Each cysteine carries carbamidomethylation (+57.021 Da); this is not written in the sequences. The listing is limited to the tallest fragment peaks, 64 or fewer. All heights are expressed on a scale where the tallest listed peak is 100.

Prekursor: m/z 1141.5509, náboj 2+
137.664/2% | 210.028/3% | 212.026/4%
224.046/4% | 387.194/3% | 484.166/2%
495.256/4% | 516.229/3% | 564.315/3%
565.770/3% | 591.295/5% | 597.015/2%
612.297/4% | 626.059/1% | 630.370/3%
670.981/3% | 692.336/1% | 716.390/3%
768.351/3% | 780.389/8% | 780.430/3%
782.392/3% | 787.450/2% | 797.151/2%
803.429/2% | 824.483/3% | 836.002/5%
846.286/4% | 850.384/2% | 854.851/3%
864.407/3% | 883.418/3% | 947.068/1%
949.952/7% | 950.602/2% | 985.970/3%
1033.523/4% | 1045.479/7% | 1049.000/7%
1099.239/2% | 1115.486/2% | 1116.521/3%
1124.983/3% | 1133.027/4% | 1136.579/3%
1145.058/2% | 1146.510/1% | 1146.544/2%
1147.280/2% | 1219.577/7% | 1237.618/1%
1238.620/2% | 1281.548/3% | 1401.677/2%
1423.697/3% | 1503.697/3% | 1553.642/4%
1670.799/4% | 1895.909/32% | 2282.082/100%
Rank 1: SVAEPQPATPASTPGTETEQQR (good, 85%); or another sequence or form (speculative, 15%)
Modifications: none
Formula: C94H152N28O38
Monoisotopic mass: 2281.0822 Da
Backbone bonds with an ion: 6 of 21
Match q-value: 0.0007
Protein: GCK domain-containing protein (CHLRE_03g144827v5, A0A2K3DV93)
Protein positions: 10-31
Protein's organism: Chlamydomonas reinhardtii
Precursor neutral mass: 2281.087 Da
Specificity: one end was not made by the enzyme
Peak labels: 387.194: b4 | 495.256: internal PQPAT | 612.297: b6 | 692.336: b7-NH3 | 780.389: b8 | 864.407: b9-NH3 | 1045.479: y9 | 1133.027: precursor-NH3²⁺ | 1136.579: b12 | 1146.544: y10 | 1219.577: b13-H2O | 1237.618: b13 | 1238.620: b13 iso1 | 1401.677: y13 | 1670.799: y16 | 1895.909: y18 | 2282.082: precursor

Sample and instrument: The sample is from Chlamydomonas reinhardtii. Experimental condition: material: purified mitochondria; extract: immunoprecipitation eluate. Protease for the digest: trypsin. Spectra were acquired on Q Exactive.